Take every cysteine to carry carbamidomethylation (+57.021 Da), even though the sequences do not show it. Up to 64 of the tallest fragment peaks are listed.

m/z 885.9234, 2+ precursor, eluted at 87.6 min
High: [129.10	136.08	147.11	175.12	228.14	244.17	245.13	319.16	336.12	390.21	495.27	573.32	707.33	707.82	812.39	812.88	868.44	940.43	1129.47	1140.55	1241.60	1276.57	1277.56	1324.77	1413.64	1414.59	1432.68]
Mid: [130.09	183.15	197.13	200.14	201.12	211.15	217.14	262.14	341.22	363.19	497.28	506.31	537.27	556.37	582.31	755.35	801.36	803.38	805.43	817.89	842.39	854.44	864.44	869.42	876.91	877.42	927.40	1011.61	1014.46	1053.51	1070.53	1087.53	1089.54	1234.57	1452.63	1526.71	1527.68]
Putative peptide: FPLHFDENSFFAGDK [high]
Mods: none
Chemical formula: C84H111N19O24
Monoisotopic mass: 1769.8049 Da
Error: +15.4 ppm
Cleavages seen: 11 of 14
Termini: one end was not made by the enzyme
Fragment ions:
y12^2	707.33
y11	1276.57
y1	147.11
y14^2	812.39
y3	319.16
y1-18	129.10
y12	1413.64
y4	390.21
b2	245.13
y10	1129.47
b4	495.27
b14^2	812.88
precursor-18^2	876.91
a2	217.14
y5	537.27
y13	1526.71
precursor-17^2	877.42
y14-18^2	803.38
y9	1014.46
y1-17	130.09
y2	262.14
b10	1234.57
b13^2	755.35

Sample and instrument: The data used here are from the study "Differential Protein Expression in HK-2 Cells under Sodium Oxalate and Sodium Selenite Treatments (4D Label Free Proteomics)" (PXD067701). In terms of species, the sample is from Homo sapiens. Recorded for this sample: strain: HK-2; material: cells; treatment: sodium oxalate. Protein digestion was performed with trypsin. For these measurements the instrument was Q Exactive and fragmentation was done by HCD.